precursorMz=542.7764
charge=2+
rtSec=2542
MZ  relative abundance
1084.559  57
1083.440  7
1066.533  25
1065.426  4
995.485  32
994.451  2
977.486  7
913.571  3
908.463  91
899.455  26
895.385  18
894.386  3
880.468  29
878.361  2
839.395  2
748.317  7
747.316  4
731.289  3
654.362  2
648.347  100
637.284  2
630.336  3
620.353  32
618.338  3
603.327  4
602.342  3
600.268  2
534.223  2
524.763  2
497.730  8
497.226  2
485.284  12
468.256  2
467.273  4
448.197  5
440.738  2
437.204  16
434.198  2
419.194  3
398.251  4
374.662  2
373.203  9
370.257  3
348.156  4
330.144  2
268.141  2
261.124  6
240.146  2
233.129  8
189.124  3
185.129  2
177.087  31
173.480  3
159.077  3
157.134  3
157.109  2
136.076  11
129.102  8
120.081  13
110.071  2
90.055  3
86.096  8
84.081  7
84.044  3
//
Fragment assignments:
648.347: b5
908.463: b7
620.353: a5
177.087: y2
880.468: a7
437.204: y4
485.284: b4
136.076: Imm-Y
373.203: b6(2+)
233.129: int(YP-CO)
86.096: Imm-L/I
977.486: b8-H2O
261.124: int(YP)
467.273: b4-H2O
398.251: b3
348.156: int(SYP)
419.194: y4-H2O
84.044: Imm-Q-NH3
90.055: y1
159.077: y2-H2O
370.257: a3
630.336: b5-H2O
468.256: b4-NH3
600.268: y5
268.141: b2-NH3
330.144: int(SYP-H2O)
Best candidate: RQISYPYSA
Assignment confidence: 0.99
Next best: none close
Calculated monoisotopic mass: 1083.5349 Da; Precursor error: +3.1 ppm; Cleavages seen: 6 of 8; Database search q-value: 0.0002; Species: Homo sapiens

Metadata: Source organism: Homo sapiens. Sample conditions: run type: fraction series; strain: SK-N-MC expressing HLA-A*02:01; material: cells; health: Ewing sarcoma; treatment: untreated; extract: HLA class I peptides (bb7.2 immunoprecipitation); fraction: 4. The peptides were analyzed without enzymatic digestion. The instrument used was Orbitrap Fusion.